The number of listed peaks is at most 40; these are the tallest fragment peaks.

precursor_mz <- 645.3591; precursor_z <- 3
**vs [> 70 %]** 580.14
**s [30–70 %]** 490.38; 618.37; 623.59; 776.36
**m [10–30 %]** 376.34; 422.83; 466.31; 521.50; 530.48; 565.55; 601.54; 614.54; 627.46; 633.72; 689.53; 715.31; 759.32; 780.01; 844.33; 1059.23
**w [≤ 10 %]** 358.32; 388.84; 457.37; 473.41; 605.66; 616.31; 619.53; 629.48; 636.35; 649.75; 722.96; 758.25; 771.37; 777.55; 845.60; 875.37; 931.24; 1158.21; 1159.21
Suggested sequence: [TMT6plex]-SLADVESQVSAQNK[TMT6plex] - very strong
PTMs: a TMT 6/10/11-plex tag on the N-terminus and a TMT 6/10/11-plex tag on K14
Precursor error: +1.7 ppm
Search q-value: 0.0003
Protein match: Golgin subfamily B member 1 (GOLGB1, Q14789)
Location: 1519-1532
Neutral mass: 1933.055 Da
Residues the ladder does not order: S1-D4
What each peak is: 580.14 (b9++), 776.36 (y5), 618.37 (y3), 490.38 (y2), 623.59 (b10++), 530.48 (b8++), 780.01 (b13++), 614.54 (b10-H2O++), 422.83 (b6++), 844.33 (b6), 376.34 (y1), 521.50 (b8-H2O++), 689.53 (y4), 466.31 (b7++), 715.31 (b5), 759.32 (y5-NH3), 1059.23 (b8), 777.55 (y5 iso1), 457.37 (b7-H2O++), 619.53 (y3 iso1), 722.96 (b12++), 616.31 (b4), 388.84 (y5++), 649.75 (b11-H2O++), 758.25 (y5-H2O), 875.37 (y6), 931.24 (b7)

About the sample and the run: Sample origin: Homo sapiens. Conditions of this sample: run type: fraction series; material: hiPSC-derived pancreatic endocrine cells and adult pancreatic islets (mixed in TMT pool); extract: basic pH reversed-phase peptide fraction. The proteins underwent trypsin digestion. Acquisition details: instrument Orbitrap Fusion, fragmentation CID. MS2 resolution: low (0.5 m/z tolerance).